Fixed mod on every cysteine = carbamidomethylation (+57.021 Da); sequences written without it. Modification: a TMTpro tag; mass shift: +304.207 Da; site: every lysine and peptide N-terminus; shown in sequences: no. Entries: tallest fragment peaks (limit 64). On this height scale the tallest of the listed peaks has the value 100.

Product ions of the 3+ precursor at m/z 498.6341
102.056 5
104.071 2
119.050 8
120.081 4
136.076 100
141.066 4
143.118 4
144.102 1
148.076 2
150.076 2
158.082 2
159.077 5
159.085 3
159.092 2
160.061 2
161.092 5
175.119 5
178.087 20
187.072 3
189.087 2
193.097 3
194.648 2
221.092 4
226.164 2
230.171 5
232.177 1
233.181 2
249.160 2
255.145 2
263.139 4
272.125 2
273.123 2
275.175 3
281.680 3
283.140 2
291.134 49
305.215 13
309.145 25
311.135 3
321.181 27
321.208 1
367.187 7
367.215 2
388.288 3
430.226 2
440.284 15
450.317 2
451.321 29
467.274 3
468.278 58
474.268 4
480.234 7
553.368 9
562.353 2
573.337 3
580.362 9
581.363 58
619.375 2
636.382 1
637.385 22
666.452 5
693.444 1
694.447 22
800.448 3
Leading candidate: YLLYGEK [99%]
Modifications: only the fixed ones
Chemical formula: C59[13C]14H114N10[15N]4O18
Monoisotopic mass: 1492.8787 Da
Mass error: +1.2 ppm
Share of listed intensity explained: 61%
Backbone bonds with an ion: 6 of 6
Source protein: Small ribosomal subunit protein mS29 (DAP3, P51398)
Taxon: Homo sapiens
Stretches of unproven order: none
Peak annotations: [(102.056, "immonium E"), (136.076, "immonium Y"), (159.077, "internal GE-CO"), (187.072, "internal GE"), (193.097, "internal YG-CO"), (221.092, "internal YG"), (226.164, "y1++"), (281.680, "y2-H2O++"), (305.215, "tag ion"), (440.284, "a1"), (451.321, "y1"), (468.278, "b1"), (553.368, "a2"), (562.353, "y2-H2O"), (580.362, "y2"), (581.363, "b2"), (619.375, "y3-H2O"), (637.385, "y3"), (666.452, "a3"), (694.447, "b3"), (800.448, "y4")]

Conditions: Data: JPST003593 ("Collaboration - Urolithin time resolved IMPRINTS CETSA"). The sample material stems from Homo sapiens. Digestion enzyme: trypsin. Note that the data were acquired on Q Exactive with HCD fragmentation.